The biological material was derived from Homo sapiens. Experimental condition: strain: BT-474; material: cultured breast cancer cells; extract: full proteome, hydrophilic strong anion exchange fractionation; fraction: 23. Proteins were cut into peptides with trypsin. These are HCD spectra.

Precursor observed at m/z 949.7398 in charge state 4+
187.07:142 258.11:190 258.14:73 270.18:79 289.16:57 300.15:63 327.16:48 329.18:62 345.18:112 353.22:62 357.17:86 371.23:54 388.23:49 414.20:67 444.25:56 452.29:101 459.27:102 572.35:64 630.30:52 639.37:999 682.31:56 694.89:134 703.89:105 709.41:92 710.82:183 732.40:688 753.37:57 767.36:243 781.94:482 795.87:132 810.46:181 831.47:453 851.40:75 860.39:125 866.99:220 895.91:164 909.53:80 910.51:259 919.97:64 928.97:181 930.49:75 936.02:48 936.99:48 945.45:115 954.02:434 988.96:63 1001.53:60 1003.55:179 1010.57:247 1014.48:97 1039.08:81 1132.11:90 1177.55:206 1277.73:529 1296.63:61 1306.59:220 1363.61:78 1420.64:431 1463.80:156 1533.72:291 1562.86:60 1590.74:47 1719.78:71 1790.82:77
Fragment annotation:
* 289.16 = y(2)
* 388.23 = y(3)
* 459.27 = y(4)
* 572.35 = y(5)
* 709.41 = y(6)
* 810.46 = y(7)
* 909.53 = y(8)
* 1010.57 = y(9)
* 1277.73 = y(12)
* 639.37 = y(12)^2
* 703.89 = y(13)^2
* 1463.80 = y(14)
* 732.40 = y(14)^2
* 1562.86 = y(15)
* 781.94 = y(15)^2
* 831.47 = y(16)^2
* 866.99 = y(17)^2
* 910.51 = y(18)^2
* 954.02 = y(19)^2
* 1003.55 = y(20)^2
* 1039.08 = y(21)^2
* 1132.11 = y(23)^2
* 270.18 = b(2)
* 371.23 = b(3)
* 1014.48 = b(8)
* 1177.55 = b(9)
* 1306.59 = b(10)
* 1363.61 = b(11)
* 682.31 = b(11)^2
* 1420.64 = b(12)
* 710.82 = b(12)^2
* 1533.72 = b(13)
* 767.36 = b(13)^2
* 1590.74 = b(14)
* 795.87 = b(14)^2
* 1719.78 = b(15)
* 860.39 = b(15)^2
* 1790.82 = b(16)
* 895.91 = b(16)^2
* 945.45 = b(17)^2
* 988.96 = b(18)^2
* 694.89 = y(13)-H2O^2
* 353.22 = b(3)-H2O
* 452.29 = b(4)-H2O
* 187.07 = internal EG
* 258.11 = internal GEA
* 258.14 = internal AVS
* 300.15 = internal IGE
* 345.18 = internal AVSS
* 357.17 = internal EGGI
Shortlist:
1) [+43.0058]-ILTVEDHYYEGGIGEAVSSAVVGEPGITVTHLAVNR, probability 99%
Modifications: carbamylation on the N-terminus
Formula: C167H263N45O56
Theoretical neutral mass: 3794.9115 Da
Precursor mass error: +4.9 ppm
Matched intensity: 91%
Taxon: Homo sapiens
Measured neutral mass: 3794.930 Da
Order not shown by the fragments: I1-L2, V4-Y8, P25-I27, N35-R36